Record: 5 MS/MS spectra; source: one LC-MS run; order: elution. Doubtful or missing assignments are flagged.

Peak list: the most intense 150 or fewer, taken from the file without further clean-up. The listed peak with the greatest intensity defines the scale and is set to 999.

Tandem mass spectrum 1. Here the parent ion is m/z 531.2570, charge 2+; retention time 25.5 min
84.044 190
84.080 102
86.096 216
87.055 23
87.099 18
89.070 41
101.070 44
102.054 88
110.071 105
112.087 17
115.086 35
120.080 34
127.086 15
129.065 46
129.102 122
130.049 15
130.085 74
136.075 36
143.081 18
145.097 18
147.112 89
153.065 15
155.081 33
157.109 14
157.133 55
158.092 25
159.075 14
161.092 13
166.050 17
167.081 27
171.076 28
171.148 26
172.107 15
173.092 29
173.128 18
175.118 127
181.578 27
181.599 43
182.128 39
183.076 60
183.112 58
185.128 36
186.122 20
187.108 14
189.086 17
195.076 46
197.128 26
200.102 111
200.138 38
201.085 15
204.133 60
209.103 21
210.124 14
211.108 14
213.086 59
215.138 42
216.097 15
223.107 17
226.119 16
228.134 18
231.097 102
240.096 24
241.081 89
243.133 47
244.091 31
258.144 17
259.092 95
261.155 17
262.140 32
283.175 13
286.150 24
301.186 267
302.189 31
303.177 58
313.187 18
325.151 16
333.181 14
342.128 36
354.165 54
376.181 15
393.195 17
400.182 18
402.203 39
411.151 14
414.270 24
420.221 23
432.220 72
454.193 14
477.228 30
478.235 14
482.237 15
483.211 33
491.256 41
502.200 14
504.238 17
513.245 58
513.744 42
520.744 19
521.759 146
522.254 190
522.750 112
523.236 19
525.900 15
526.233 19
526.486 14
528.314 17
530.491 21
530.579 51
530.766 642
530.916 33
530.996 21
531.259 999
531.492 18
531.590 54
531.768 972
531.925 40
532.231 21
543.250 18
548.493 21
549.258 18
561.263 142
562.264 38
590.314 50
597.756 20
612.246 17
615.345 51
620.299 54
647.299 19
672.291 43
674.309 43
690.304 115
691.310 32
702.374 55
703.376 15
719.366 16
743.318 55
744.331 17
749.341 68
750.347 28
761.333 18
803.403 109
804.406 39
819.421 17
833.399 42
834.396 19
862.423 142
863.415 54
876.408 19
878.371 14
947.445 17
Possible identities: {"EETSSNLPGK": "secure, 98%"}
Elemental formula: C43H72N12O19; Intensity explained: 34%; Protein: KN motif and ankyrin repeat domain-containing protein 4 (KANK4, Q5T7N3); Species: Homo sapiens
Peak annotations: 531.259 precursor++, 301.186 y3, 86.096 immonium L/I, 84.044 immonium E-H2O, 522.254 precursor-H2O++, 129.102 y1-H2O, 231.097 a2, 84.080 immonium K-NH3, 259.092 b2, 241.081 b2-H2O, 147.112 y1, 102.054 a1, 130.085 y1-NH3, 204.133 y2, 743.318 b7-H2O, 702.374 y7, 615.345 y6, 342.128 b3-H2O, 302.189 y3 iso1, 414.270 y4, 87.055 immonium N, 186.122 y2-H2O, 761.333 b7, 87.099 immonium L/I iso1, 528.314 y5, 703.376 y7 iso1, 187.108 y2-NH3, 283.175 y3-H2O

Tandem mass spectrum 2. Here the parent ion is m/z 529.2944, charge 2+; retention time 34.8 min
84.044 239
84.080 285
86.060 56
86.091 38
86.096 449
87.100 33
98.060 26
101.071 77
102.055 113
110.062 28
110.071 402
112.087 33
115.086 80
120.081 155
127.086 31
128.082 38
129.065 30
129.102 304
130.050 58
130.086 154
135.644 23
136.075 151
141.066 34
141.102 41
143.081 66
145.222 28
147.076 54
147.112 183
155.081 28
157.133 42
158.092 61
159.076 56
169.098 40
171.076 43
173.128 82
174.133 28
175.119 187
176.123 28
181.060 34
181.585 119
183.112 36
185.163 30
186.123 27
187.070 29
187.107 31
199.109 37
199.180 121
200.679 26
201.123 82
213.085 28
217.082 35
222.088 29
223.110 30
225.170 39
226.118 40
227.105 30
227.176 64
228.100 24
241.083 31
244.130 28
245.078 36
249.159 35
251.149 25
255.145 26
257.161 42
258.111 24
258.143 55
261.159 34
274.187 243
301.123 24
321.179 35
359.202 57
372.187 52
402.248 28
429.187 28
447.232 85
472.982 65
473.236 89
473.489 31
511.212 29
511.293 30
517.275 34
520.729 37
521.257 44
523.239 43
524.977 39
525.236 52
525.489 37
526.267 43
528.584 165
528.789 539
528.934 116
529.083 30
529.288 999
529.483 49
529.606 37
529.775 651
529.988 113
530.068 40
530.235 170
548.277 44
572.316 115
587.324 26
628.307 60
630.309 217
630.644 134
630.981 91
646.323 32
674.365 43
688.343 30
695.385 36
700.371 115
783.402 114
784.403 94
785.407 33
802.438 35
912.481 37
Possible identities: none found

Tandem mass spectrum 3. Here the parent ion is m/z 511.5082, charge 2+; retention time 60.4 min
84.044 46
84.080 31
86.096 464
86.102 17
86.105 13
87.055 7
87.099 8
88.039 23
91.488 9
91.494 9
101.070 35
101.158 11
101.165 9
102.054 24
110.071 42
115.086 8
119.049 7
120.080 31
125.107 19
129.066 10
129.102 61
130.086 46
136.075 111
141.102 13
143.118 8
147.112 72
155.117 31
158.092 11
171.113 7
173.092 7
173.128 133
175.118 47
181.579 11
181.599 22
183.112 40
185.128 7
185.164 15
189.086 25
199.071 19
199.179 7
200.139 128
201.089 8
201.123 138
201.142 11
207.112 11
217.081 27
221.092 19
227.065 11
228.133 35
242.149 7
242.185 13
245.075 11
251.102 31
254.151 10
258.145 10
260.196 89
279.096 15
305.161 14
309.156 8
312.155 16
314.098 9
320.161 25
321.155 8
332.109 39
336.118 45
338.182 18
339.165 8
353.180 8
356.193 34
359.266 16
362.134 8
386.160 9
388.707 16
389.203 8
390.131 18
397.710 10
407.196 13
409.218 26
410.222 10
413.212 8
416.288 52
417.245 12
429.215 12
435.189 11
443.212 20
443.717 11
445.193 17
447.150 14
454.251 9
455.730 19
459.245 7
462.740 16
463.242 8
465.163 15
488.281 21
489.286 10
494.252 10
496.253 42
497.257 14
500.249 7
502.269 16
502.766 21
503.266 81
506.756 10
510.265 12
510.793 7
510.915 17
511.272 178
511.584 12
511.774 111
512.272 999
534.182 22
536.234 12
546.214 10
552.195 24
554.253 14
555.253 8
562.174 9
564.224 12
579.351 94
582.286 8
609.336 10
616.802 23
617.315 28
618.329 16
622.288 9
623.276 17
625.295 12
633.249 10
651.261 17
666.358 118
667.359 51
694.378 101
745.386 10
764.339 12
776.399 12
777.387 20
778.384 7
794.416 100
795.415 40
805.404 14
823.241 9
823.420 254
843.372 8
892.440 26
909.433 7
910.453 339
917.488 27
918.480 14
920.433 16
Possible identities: no peptide assigned
Seems to contain ions of: LSEDYGVLK/2 at m/z 512.27, with 147.112 y1, 201.123 b2, 260.196 y2, 359.266 y3, 416.288 y4, 445.193 b4, 579.351 y5, 694.378 y6, 823.420 y7, 910.453 y8

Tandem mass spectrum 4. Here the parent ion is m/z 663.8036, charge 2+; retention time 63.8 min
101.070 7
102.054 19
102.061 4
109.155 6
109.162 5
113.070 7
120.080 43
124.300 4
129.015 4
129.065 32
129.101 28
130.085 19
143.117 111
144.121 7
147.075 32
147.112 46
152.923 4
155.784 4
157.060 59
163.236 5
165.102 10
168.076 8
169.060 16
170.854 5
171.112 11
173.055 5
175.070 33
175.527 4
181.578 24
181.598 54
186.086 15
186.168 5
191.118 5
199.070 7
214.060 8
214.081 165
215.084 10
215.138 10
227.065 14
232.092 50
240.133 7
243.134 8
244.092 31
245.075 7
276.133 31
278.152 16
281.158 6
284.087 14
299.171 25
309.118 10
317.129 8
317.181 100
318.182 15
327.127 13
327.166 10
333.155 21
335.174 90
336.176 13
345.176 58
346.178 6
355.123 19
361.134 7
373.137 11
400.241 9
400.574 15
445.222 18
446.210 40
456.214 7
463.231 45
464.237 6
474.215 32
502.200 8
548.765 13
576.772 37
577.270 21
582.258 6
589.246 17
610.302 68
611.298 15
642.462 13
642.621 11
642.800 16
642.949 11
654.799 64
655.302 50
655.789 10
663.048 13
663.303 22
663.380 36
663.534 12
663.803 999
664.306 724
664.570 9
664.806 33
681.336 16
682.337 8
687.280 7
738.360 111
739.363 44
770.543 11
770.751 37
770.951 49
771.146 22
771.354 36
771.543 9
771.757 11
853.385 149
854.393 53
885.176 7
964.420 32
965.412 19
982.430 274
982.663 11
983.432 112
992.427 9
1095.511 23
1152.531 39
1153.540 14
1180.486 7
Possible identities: none found

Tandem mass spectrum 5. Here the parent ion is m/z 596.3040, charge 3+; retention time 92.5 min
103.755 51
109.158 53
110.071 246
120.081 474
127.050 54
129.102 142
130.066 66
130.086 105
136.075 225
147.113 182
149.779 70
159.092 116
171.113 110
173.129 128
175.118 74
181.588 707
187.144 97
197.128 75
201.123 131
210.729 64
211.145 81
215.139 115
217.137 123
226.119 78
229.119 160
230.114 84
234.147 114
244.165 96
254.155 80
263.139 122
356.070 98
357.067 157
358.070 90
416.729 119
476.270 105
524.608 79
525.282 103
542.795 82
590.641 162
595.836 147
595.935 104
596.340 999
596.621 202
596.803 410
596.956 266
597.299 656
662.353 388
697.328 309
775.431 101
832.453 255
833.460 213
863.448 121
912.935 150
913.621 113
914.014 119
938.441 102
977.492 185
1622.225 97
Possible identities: {"GDARPAEIDSLWEISK": "probable, 90%"}
Elemental formula: C78H123N21O27; Intensity explained: 17%; Protein: NADH dehydrogenase [ubiquinone] flavoprotein 1, mitochondrial (NDUFV1, P49821); Species: Homo sapiens
Peak annotations: 662.353 y5, 697.328 b7, 977.492 y8, 147.113 y1, 129.102 y1-H2O, 159.092 immonium W, 234.147 y2, 130.086 y1-NH3, 476.270 y4, 775.431 y6

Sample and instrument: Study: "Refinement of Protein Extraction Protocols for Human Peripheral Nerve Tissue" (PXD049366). Taxonomy: Homo sapiens. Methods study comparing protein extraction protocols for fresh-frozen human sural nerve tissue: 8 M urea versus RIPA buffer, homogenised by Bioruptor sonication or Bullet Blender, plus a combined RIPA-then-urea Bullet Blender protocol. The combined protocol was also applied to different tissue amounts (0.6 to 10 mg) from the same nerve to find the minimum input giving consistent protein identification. Recorded for this sample: material: sural nerve tissue, fresh frozen; extract: RIPA buffer then 8 M urea, Bullet Blender; dose: 10000 µg tissue. Proteolysis: trypsin. Acquired on Orbitrap Eclipse with HCD.